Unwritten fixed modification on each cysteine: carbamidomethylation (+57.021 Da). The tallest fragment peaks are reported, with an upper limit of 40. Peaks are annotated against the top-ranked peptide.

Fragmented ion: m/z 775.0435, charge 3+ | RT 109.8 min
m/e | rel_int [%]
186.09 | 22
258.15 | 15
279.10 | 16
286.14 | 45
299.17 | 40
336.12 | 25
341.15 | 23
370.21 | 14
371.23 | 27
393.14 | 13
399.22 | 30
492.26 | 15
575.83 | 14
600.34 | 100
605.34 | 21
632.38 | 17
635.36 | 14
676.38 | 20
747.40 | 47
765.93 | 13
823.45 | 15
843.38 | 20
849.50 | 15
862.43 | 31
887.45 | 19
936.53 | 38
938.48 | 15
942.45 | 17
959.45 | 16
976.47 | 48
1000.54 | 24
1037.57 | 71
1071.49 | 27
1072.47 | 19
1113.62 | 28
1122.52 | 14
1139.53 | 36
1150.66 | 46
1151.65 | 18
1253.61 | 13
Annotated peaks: y5 = 600.34 | y6 +F = 747.40 | y7 +D = 862.43 | y8 +N = 976.47 | y9 +Y = 1139.53 | b2 +NA = 186.09 | b3 +L = 299.17 | b4 +A = 370.21 | b8 = 843.38 | b9 +V = 942.45 | b10 +E = 1071.49 | y3-NH3 = 371.23 | y8-NH3 = 959.45 | y9-NH3 = 1122.52 | int. PDQ = 341.15 | int. YND = 393.14
Peptide candidates:
1. NALAQETDVELYNDFPDQIK 0.99
Theoretical neutral mass: 2322.1016 Da | Bonds covered: 11 of 19 | Protein's organism: Nematostella vectensis | Order taken from the database: N1-A2, Q5-D8, P16-K20

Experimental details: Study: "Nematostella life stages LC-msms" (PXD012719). Sample organism: Nematostella vectensis. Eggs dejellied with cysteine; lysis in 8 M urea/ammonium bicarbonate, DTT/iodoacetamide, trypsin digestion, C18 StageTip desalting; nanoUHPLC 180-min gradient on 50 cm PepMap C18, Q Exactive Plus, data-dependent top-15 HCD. Protease used: trypsin. Fragmentation | HCD.